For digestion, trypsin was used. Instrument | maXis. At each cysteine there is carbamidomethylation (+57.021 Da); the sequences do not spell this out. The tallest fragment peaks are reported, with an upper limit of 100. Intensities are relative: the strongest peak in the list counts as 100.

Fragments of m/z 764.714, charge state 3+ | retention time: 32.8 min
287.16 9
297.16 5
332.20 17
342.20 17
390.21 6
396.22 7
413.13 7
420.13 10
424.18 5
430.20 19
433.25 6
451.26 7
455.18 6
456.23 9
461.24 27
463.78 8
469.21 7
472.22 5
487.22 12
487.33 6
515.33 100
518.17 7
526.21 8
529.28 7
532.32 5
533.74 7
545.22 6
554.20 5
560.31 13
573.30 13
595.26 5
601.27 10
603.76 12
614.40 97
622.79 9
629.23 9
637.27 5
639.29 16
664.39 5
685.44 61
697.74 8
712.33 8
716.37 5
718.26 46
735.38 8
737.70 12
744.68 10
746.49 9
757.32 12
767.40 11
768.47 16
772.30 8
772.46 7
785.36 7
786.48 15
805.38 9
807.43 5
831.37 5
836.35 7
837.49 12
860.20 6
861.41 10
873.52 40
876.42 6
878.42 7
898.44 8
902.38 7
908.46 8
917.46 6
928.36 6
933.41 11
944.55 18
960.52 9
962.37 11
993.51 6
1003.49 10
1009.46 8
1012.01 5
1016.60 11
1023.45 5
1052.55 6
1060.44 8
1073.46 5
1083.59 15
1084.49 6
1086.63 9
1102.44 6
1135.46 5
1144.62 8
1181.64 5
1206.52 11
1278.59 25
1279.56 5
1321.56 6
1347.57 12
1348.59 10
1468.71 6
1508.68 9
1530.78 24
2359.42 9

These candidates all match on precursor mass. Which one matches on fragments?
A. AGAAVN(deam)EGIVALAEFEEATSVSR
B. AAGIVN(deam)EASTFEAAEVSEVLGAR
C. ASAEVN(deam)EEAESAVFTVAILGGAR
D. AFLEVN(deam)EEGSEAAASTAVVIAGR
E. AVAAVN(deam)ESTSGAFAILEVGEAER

Pick D, AFLEVN(deam)EEGSEAAASTAVVIAGR. The b and y ions that match come to 1 for A, 1 for B, 1 for C, 13 for D and 0 for E.

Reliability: very likely, 95%
Ion assignments: b3 = 332.20 | internal-LEV = 342.20 | a4 = 433.25 | b4 = 461.24 | y10-H2O 2+ = 463.78 | y5 = 515.33 | a5 = 532.32 | b5 = 560.31 | y6 = 614.40 | y7 = 685.44 | y8-H2O = 768.47 | y8 = 786.48 | y9 = 873.52 | b8 = 933.41 | y10 = 944.55 | b10-NH3 = 1060.44 | y12 = 1086.63 | b11 = 1206.52 | b13 = 1348.59